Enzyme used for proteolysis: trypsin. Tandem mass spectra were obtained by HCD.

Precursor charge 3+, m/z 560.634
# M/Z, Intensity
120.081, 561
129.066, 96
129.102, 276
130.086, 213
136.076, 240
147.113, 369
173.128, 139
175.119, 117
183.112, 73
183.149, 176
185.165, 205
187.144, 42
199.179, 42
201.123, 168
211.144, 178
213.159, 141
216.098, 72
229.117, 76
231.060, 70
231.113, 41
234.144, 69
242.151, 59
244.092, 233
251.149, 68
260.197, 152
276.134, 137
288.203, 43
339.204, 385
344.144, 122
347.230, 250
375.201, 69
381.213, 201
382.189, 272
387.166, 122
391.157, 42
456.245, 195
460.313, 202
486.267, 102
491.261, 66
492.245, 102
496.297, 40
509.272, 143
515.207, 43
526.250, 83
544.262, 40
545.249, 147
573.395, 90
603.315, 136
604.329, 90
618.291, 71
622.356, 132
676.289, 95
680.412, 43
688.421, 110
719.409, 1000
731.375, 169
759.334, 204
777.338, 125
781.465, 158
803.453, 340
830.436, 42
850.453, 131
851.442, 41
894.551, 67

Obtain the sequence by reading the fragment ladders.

In neutral form, the 3+ precursor at m/z 560.634 has a mass of 1678.880 Da.

y ladder from the C-terminus, baseline water + proton = 19.018:
y1 147.113: +128.095 = K
y2 234.144: +87.031 = S
y3 381.213: +147.069 = F
y4 509.272: +128.059 = Q
y5 622.356: +113.084 = L/I
y6 719.409: +97.053 = P
y7 850.453: +131.044 = M
Difference between MH+ and the last y ion: 829.43 = an unread stretch

For the b series, read from the N-terminus and start from a proton (1.007):
b2 213.159: +212.152 = a gap (could be L/I + V, in either order)
b4 456.245: +243.086 = a gap (could be D + Q, or E + N, or G + W, in either order)
b5 603.315: +147.070 = F
b6 731.375: +128.060 = Q
b7 830.436: +99.061 = V

That gives [gap 212.152][gap 243.086]FQVMPLQFSK; these steps do not settle the rest. L is written for L/I.

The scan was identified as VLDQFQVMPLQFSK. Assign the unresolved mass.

212.152 Da is VL, whose residues add up to 212.152.
243.086 Da is DQ, whose residues add up to 243.086.
Total: 1678.875 Da calculated, 1678.880 Da from the precursor.

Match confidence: confident, 99%
Marked peaks: 719.409 is y6, 120.081 is imm(F), 339.204 is int(PLQ), 147.113 is y1, 129.102 is y1-H2O, 130.086 is y1-NH3, 185.165 is a2, 381.213 is y3, 456.245 is b4, 731.375 is b6, 509.272 is y4, 213.159 is b2, 603.315 is b5, 622.356 is y5, 850.453 is y7, 492.245 is y4-NH3, 375.201 is int(FQV), 234.144 is y2, 491.261 is y4-H2O, 830.436 is b7